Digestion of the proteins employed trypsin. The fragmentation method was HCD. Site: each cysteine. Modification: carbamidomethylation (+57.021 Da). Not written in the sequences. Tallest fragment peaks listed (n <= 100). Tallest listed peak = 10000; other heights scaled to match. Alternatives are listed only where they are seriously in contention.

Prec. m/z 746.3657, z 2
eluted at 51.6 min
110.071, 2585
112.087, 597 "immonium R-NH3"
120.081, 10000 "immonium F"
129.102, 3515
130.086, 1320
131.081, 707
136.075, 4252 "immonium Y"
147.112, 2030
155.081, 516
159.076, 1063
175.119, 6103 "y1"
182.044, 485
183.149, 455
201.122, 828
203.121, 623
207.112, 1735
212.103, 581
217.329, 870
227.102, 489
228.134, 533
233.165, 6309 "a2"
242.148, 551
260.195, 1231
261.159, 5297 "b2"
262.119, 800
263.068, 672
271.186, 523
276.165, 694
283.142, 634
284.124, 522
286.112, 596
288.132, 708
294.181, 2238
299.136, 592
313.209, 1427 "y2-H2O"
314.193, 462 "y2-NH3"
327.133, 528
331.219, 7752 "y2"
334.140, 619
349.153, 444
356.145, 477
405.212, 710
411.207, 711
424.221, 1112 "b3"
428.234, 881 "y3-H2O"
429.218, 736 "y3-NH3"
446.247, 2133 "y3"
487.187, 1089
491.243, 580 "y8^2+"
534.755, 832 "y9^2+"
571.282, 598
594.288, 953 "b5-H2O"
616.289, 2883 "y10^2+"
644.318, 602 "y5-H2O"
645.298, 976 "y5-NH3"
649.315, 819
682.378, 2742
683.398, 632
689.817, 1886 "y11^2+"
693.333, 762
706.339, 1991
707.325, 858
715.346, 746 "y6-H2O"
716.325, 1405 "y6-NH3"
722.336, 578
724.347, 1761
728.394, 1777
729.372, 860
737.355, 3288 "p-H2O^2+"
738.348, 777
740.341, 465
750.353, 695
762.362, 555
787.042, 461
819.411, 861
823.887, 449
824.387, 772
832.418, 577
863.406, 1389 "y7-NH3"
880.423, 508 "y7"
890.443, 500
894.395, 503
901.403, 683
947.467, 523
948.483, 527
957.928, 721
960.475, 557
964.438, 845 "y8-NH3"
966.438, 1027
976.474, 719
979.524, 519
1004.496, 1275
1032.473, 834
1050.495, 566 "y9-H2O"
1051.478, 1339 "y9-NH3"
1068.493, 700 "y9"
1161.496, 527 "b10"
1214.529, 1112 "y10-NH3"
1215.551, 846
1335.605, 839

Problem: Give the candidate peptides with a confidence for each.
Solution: LFYSTFATDDRR
Reliability: 99%

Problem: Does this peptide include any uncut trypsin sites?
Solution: The count is 1, after R11.

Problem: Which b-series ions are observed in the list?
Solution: b2, b3 and b10.